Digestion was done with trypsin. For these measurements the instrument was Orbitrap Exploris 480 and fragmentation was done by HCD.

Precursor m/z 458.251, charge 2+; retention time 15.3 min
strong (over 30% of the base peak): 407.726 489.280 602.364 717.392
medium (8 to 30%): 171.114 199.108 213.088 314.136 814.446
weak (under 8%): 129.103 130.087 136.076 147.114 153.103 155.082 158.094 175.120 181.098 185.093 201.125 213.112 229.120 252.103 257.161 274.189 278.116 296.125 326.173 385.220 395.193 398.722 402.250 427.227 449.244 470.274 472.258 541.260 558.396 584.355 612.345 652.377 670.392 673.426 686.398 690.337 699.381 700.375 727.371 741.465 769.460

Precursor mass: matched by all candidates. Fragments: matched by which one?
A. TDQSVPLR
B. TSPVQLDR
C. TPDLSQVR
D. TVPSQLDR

Answer: C

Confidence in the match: 0.99
Explained peaks:
ion	m/z
y6	717.392
y7++	407.726
y5	602.364
y4	489.280
int(PD)	213.088
y7	814.446
a2	171.114
b3	314.136
b2	199.108
y7-H2O++	398.722
y1	175.120
y3	402.250
int(PD-CO)	185.093
precursor-H2O++	449.244
int(PDL)	326.173
int(LS)	201.125
y2	274.189
b3-H2O	296.125
y6-H2O	699.381
b2-H2O	181.098
int(DL)	229.120
y4-NH3	472.258
y5-H2O	584.355
y2-NH3	257.161
y1-NH3	158.094
y3-NH3	385.220